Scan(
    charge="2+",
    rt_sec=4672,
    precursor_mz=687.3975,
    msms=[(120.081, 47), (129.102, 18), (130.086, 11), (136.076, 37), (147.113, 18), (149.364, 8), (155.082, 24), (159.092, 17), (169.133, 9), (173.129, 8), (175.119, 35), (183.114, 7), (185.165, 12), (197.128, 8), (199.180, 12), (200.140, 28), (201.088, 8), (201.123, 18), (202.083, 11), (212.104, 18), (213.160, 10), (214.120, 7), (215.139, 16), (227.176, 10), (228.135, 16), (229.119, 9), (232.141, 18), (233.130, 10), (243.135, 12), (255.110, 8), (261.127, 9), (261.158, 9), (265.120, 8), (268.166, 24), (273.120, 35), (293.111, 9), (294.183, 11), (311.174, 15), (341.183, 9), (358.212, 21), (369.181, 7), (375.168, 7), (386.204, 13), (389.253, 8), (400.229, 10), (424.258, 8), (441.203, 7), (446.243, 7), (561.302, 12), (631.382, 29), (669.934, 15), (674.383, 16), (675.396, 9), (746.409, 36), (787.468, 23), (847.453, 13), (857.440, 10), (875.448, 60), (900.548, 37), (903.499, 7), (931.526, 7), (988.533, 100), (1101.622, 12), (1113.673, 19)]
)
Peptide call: YPNVLIILTDGR (99%)
Molecular formula: C63H104N16O18 | Theoretical neutral mass: 1372.7715 Da | Matched intensity: 23% | Neutral mass: 1372.780 Da
Fragment ions: y(1) = 175.119 | y(2) = 232.141 | y(5) = 561.302 | y(6) = 674.383 | y(7) = 787.468 | y(8) = 900.548 | y(10) = 1113.673 | b(2) = 261.127 | b(3) = 375.168 | a(2) = 233.130 | int PNV = 311.174 | int PNVL = 424.258 | Y immonium = 136.076
Another precursor seems to contribute: ASNILEDLETLR, charge 2, m/z 687.37; its peaks: b(3) = 273.120 | b(4) = 386.204 | y(3) = 389.253 | y(5) = 631.382 | y(6) = 746.409 | y(7) = 875.448 | y(8) = 988.533 | y(9) = 1101.622

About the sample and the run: The protease used was trypsin. Mass spectrometer: Orbitrap Fusion Lumos.